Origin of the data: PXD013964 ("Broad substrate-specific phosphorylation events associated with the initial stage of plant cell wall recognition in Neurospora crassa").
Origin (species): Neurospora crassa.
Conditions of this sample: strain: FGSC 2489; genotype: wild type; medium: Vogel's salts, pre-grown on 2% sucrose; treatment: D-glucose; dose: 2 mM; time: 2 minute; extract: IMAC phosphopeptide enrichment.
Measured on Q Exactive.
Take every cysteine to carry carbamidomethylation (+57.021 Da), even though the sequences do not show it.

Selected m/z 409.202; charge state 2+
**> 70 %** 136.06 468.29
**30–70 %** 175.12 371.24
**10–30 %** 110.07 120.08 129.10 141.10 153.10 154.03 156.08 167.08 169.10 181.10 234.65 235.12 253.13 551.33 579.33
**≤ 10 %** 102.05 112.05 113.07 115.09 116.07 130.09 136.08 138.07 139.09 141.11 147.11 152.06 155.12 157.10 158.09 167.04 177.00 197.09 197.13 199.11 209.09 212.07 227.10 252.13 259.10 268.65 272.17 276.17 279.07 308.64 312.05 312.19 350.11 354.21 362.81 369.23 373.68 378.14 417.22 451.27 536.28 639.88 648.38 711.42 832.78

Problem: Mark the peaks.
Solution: 175.12 (y1), 371.24 (y3), 468.29 (y4), 234.65 (y4++), 169.10 (b2), 350.11 (b3), 158.09 (y1-NH3), 354.21 (y3-NH3), 451.27 (y4-NH3), 551.33 (y5-H3PO4), 276.17 (y5-H3PO4++), 252.13 (b3-H3PO4), 141.10 (a2)

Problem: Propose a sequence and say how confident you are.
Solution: PAT(ph)PPVR
P(correct): 98%